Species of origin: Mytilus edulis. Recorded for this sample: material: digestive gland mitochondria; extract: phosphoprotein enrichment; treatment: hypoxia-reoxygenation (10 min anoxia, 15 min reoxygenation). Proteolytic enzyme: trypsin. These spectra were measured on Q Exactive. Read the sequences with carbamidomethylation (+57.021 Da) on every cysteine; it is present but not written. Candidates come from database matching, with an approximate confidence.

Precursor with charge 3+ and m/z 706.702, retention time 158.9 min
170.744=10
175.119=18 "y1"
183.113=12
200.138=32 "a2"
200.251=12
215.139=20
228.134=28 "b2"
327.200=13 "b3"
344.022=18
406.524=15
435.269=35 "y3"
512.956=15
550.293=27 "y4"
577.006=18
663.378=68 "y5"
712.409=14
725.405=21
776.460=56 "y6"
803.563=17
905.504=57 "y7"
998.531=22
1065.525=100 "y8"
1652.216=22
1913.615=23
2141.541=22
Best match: NIVQAEIDAVCELIDFLR (near certain, 99%)
Molecular formula: C93H152N24O30S
Matched intensity: 62%
Bonds covered: 9 of 17
Source protein: Multifunctional fusion protein (MEDL_18359, A0A8S3R7Q7)
Location: 160-177
Species: Mytilus edulis